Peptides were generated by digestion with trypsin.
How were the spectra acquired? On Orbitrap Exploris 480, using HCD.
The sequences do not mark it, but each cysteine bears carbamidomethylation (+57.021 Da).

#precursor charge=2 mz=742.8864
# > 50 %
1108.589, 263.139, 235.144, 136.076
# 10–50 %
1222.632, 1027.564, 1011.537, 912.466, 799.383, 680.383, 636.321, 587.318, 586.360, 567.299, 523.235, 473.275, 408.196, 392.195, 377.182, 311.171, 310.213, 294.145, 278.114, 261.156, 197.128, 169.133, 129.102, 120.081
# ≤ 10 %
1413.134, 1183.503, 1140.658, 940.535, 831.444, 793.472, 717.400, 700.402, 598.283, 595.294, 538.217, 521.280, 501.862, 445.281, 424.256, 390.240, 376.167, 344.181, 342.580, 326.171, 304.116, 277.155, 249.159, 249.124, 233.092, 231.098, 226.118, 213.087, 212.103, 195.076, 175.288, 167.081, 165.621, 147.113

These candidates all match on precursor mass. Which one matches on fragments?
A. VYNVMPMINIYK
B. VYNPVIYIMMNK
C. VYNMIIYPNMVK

Selected: B, VYNPVIYIMMNK. Number of matched b and y ions: 5 for A, 12 for B and 5 for C.

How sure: 0.99
Peak assignments: 136.08 Y immonium, 235.14 a2, 1108.59 y9, 263.14 b2, 799.38 y6, 523.24 y4, 912.47 y7, 278.11 internal YN, 169.13 internal PV-CO, 261.16 y2, 636.32 y5, 197.13 internal PV, 311.17 internal NPV, 392.20 y3, 473.28 internal PVIY, 310.21 internal PVI, 129.10 y1-H2O, 586.36 internal PVIYI, 377.18 b3, 1222.63 y10, 1011.54 y8, 408.20 internal YIM, 212.10 internal NP, 717.40 internal PVIYIM, 147.11 y1, 249.16 internal IY-CO, 424.26 internal NPVI, 277.16 internal IY, 390.24 internal IYI, 521.28 internal IYIM, 831.44 b7-H2O